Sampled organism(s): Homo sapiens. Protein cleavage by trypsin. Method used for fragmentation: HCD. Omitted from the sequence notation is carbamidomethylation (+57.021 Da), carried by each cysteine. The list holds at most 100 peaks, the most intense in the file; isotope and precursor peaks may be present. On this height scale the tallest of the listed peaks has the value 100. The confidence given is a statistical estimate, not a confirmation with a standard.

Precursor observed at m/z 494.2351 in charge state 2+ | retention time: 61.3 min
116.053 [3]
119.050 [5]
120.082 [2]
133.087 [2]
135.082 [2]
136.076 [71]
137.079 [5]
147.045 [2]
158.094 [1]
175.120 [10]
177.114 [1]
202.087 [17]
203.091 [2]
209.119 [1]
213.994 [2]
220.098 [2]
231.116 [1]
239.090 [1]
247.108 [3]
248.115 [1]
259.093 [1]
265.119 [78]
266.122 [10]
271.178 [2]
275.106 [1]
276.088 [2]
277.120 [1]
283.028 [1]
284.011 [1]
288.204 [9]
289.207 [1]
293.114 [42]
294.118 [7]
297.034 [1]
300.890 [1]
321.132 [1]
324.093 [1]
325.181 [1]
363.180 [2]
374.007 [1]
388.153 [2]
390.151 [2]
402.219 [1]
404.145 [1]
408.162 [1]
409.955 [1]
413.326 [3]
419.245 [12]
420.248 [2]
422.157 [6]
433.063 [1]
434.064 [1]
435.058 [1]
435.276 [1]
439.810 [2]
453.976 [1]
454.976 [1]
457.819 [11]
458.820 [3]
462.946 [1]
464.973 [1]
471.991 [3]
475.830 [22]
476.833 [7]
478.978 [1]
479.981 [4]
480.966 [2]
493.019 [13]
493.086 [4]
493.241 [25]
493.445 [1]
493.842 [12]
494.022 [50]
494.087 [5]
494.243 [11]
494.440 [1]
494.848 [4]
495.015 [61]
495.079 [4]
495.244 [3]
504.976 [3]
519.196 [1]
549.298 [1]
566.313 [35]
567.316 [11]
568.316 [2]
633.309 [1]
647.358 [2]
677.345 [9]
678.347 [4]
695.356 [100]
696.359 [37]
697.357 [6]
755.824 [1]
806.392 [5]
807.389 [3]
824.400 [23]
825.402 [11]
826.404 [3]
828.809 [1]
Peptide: YEEFMLR
Probability: 0.99
Mods: none | Elemental formula: C45H66N10O13S | Calculated mass: 986.4532 Da | Bonds covered: 6 of 6 | Stretches of unproven order: none
What each peak is:
y1 175.120
y2 288.204
y3 419.245
y4 566.313
y5 695.356
y6 824.400
b2 293.114
b3 422.157
y1-NH3 158.094
y2-NH3 271.178
y3-NH3 402.219
y5-H2O 677.345
y6-H2O 806.392
b2-H2O 275.106
b3-H2O 404.145
a2 265.119
int EE 259.093
int EF 277.120
int EFM-H2O 390.151
int EFM 408.162
immonium F 120.082
immonium Y 136.076
immonium Y 13C 137.079
a2 13C 266.122
y2 13C 289.207
b2 13C 294.118
y3 13C 420.248
y4 13C 567.316
y4 13C2 568.316
y5-H2O 13C 678.347
y5 13C 696.359
y5 13C2 697.357
y6-H2O 13C 807.389
y6 13C 825.402
y6 13C2 826.404